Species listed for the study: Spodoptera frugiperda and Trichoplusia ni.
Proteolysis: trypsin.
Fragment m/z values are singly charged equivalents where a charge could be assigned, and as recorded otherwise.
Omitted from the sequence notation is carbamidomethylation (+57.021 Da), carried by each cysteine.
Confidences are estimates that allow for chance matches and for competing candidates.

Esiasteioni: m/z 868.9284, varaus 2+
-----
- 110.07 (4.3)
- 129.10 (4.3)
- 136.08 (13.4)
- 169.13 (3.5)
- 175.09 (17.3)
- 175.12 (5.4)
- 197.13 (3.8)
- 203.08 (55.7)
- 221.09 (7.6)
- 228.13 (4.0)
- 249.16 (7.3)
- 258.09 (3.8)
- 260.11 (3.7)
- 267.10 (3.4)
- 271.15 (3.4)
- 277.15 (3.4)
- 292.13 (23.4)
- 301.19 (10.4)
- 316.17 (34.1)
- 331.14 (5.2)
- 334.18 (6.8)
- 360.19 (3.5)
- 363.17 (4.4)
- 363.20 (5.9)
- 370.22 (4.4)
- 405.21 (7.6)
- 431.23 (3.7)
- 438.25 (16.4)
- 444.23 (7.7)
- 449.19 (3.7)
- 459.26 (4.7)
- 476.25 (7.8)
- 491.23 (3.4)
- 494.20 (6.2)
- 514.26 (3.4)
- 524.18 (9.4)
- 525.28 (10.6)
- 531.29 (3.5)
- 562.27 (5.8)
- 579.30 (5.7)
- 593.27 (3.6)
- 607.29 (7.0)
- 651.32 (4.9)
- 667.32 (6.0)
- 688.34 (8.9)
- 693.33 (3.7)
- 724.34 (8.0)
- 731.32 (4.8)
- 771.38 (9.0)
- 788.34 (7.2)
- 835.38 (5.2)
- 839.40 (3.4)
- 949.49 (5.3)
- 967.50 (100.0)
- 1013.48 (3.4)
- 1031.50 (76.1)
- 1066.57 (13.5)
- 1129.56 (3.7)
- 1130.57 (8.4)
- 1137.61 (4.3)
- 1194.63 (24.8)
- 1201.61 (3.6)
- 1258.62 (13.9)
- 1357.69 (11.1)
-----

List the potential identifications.
MALYGAVPVM[+15.9949]YSHGPK [0.99]

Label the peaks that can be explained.
110.07 (imm H), 129.10 (y1-H2O), 136.08 (imm Y), 169.13 (internal VP-CO), 175.09 (a2), 197.13 (internal VP), 203.08 (b2), 221.09 (internal YG), 228.13 (internal GAV), 249.16 (internal LY-CO), 277.15 (internal LY), 292.13 (internal YGA), 301.19 (y3), 316.17 (b3), 334.18 (internal LYG), 405.21 (internal ALYG), 438.25 (y4), 525.28 (y5), 579.30 (a6), 607.29 (b6), 688.34 (y6), 731.32 (internal PVM[+15.9949]YSH), 771.38 (y7-CH4SO), 835.38 (y7), 967.50 (y9-CH4SO), 1013.48 (y9-H2O), 1031.50 (y9), 1066.57 (y10-CH4SO), 1130.57 (y10), 1137.61 (y11-CH4SO), 1194.63 (y12-CH4SO), 1201.61 (y11), 1258.62 (y12), 1357.69 (y13-CH4SO)